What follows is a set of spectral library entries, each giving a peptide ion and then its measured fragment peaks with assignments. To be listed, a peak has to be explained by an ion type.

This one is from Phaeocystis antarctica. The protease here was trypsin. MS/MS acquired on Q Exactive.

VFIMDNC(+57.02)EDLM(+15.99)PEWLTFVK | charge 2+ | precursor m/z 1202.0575
199.106 / 0.047 = int. PE-28
219.148 / 0.550 = a(2)
227.102 / 0.186 = int. PE
233.164 / 0.073 = int. FI-28
246.181 / 0.088 = y(2)
247.144 / 1.000 = b(2)
249.123 / 0.083 = int. TF
261.159 / 0.072 = int. FI
348.191 / 0.055 = int. TFV
360.157 / 0.076 = int. IMD
360.228 / 0.379 = b(3)
361.116 / 0.075 = int. MDN
393.249 / 0.252 = y(3)
413.178 / 0.112 = int. PEW
494.294 / 0.376 = y(4)
607.380 / 0.310 = y(5)
774.380 / 0.093 = int. PEWLTF
793.458 / 0.104 = y(6)
1019.547 / 0.920 = y(8)
1102.590 / 0.091 = y(9)-64
1166.576 / 0.260 = y(9)
1330.705 / 0.091 = y(11)-64
1394.695 / 0.085 = y(11)
Probability correct: 99%

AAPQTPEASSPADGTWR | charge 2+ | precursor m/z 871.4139
175.118 / 0.030 = y(1)
309.155 / 0.176 = int. PQT-18
327.165 / 0.589 = int. PQT
469.237 / 0.053 = b(5)
519.265 / 0.356 = y(4)
637.289 / 0.055 = y(12)(2+)
679.302 / 0.048 = y(13)-17(2+)
791.355 / 0.061 = y(15)-18(2+)
802.382 / 0.175 = y(7)
889.411 / 0.052 = y(8)
976.440 / 0.111 = y(9)
1047.475 / 0.144 = y(10)
1176.523 / 0.067 = y(11)
1273.579 / 1.000 = y(12)
1374.605 / 0.253 = y(13)
Probability correct: 99%